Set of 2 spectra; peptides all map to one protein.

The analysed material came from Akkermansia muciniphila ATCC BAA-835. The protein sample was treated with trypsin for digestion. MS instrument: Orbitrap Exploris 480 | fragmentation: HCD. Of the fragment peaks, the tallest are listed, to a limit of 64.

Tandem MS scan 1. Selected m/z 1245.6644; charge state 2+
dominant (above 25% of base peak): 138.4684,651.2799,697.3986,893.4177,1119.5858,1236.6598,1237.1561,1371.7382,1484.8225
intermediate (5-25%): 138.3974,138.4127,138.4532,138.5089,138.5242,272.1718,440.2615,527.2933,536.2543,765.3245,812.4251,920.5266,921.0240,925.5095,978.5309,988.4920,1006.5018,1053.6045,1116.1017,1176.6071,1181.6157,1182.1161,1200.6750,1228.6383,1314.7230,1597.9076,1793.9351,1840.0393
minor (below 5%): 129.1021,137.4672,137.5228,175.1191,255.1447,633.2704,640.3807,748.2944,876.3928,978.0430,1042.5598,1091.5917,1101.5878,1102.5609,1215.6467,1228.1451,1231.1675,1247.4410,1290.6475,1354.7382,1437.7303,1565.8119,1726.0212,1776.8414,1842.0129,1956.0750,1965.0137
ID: KMFEDNKLLGNFKLDGISPAPR
Assignment confidence: 99%
Next best: n/a
Peak annotations:
y1: 175.1191
y2-NH3: 255.1447
y2: 272.1718
y4: 440.2615
y5: 527.2933
b4: 536.2543
b5-H2O: 633.2704
y6: 640.3807
b5: 651.2799
y7: 697.3986
b6-NH3: 748.2944
b6: 765.3245
y8: 812.4251
b7-NH3: 876.3928
b7: 893.4177
y17^2+: 920.5266
y17^2+ iso1: 921.0240
y9: 925.5095
y18^2+: 978.0430
b8-H2O: 988.4920
b8: 1006.5018
y19^2+: 1042.5598
y10: 1053.6045
a9: 1091.5917
b9-NH3: 1102.5609
y20^2+: 1116.1017
b9: 1119.5858
b10: 1176.6071
y21^2+: 1181.6157
y21^2+ iso1: 1182.1161
y11: 1200.6750
precursor-H2O^2+: 1236.6598
precursor-NH3^2+: 1237.1561
b11: 1290.6475
y12: 1314.7230
y13: 1371.7382
b12: 1437.7303
y14: 1484.8225
b13: 1565.8119
y15: 1597.9076
b15: 1793.9351
y17: 1840.0393

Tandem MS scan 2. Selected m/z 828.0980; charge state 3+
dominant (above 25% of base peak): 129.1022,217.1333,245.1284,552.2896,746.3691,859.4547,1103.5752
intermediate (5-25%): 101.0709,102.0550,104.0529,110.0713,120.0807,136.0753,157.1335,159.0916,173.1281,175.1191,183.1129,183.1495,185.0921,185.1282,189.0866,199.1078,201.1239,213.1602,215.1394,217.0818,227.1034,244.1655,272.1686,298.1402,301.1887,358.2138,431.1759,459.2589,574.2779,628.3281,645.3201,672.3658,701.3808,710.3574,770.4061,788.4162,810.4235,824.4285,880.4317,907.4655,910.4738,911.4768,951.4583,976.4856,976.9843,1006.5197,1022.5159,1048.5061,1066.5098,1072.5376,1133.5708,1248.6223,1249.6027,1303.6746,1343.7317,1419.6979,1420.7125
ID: IALSSTQSYDISLPFITADASGPK
Assignment confidence: 99%
Next best: n/a
Peak annotations:
immonium Q: 101.0709
immonium F: 120.0807
y1-H2O: 129.1022
immonium Y: 136.0753
a2: 157.1335
int(LS-CO): 173.1281
int(LS-H2O): 183.1129
b2: 185.1282
int(ST): 189.0866
int(LS): 201.1239
int(IT): 215.1394
int(PF-CO): 217.1333
y2: 244.1655
int(PF): 245.1284
y3: 301.1887
int(LPF): 358.2138
y5: 459.2589
y11^2+: 552.2896
y6: 574.2779
y7: 645.3201
b7: 701.3808
y8: 746.3691
b8-H2O: 770.4061
b8: 788.4162
y9: 859.4547
y10: 1006.5197
b10-H2O: 1048.5061
b10: 1066.5098
y11: 1103.5752
b12-H2O: 1248.6223
b12-NH3: 1249.6027
y13: 1303.6746

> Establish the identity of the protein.
Chaperone protein DnaK (dnaK, B2UKV6).

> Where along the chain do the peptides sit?
IALSSTQSYDISLPFITADASGPK (268-291), KMFEDNKLLGNFKLDGISPAPR (443-464).

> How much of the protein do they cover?
46/642 residues (7%).